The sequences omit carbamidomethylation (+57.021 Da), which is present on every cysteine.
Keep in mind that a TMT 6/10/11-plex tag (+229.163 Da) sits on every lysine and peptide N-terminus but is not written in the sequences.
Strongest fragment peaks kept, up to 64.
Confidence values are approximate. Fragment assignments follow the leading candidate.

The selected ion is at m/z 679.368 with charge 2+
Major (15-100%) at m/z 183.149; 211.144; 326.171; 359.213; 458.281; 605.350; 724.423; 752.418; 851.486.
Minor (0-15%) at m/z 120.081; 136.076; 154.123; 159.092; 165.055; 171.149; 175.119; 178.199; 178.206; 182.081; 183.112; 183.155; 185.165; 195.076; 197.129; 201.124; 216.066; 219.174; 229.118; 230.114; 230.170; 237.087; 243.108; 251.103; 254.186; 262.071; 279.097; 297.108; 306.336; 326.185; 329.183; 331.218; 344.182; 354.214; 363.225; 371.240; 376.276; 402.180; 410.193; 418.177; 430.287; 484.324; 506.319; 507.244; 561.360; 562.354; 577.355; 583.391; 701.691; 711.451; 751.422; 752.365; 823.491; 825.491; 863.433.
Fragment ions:
182.081: y1
297.108: y2
410.193: y3
507.244: y4
359.213: b1
458.281: b2
605.350: b3
752.418: b4
851.486: b5
279.097: y2-H2O
331.218: a1
430.287: a2
577.355: a3
724.423: a4
823.491: a5
183.149: internal PL-CO
197.129: internal VP
201.124: internal LD-CO
211.144: internal PL
229.118: internal LD
326.171: internal PLD
120.081: immonium F
136.076: immonium Y
230.170: tag ion
Leading candidate: EVFFVPLDY [99%]
Chemical formula: C65[13C]4H97N10[15N]O17; Intensity explained: 81%; Cleavages seen: 8 of 8; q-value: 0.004; Species: Mus musculus; Peptide ends: one end was not made by the enzyme; Order taken from the database: none

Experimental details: Organism of origin: Mus musculus. Sample details: run type: fraction series; material: liver; genotype: Hlcs floxed; time: 24 h fasted; tmt mix: eGFP-injected control and iCre-injected Hlcs liver knockout; fraction: 5. The proteins had been digested by trypsin. These are HCD spectra acquired on Orbitrap Fusion Lumos.